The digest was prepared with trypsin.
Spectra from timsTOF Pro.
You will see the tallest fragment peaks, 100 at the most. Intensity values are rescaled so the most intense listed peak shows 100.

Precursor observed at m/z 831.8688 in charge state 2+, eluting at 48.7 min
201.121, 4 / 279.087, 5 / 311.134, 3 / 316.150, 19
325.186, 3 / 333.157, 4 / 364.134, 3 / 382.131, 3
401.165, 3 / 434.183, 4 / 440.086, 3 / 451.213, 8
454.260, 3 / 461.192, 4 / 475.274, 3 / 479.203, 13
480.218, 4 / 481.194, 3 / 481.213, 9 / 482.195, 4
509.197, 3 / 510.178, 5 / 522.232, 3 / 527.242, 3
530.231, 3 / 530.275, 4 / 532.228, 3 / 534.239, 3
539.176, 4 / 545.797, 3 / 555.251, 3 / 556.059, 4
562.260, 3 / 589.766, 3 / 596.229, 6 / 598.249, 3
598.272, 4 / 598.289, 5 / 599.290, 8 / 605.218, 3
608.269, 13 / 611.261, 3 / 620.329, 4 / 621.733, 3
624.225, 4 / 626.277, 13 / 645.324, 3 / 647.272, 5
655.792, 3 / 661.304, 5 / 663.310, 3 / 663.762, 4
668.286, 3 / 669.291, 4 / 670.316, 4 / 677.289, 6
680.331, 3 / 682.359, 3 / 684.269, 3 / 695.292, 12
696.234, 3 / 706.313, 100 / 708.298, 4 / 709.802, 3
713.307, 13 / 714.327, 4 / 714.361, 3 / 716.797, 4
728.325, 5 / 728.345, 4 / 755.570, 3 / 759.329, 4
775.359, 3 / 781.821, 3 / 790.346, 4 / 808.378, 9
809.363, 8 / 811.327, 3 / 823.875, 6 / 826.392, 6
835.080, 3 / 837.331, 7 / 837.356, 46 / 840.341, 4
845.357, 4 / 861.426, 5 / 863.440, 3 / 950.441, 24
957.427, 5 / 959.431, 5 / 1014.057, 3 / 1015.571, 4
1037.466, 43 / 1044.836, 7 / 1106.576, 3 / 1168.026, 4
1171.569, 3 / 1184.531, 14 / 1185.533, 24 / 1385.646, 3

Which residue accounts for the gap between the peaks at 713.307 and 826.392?
Taking the difference yields 113.085, in agreement with leucine or isoleucine (L/I), residue mass 113.084.

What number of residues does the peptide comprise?
Residues: 15.

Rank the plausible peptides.
TVDYFSIMPSGC(+57.02)ASK (confidence 0.99)

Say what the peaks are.
201.121 = b2 | 311.134 = internal YF | 316.150 = b3 | 451.213 = a4 | 461.192 = b4-H2O | 479.203 = b4 | 522.232 = y5 | 608.269 = b5-H2O | 626.277 = b5 | 695.292 = b6-H2O | 706.313 = y7 | 713.307 = b6 | 808.378 = b7-H2O | 826.392 = b7 | 837.356 = y8 | 950.441 = y9 | 957.427 = b8 | 1037.466 = y10 | 1184.531 = y11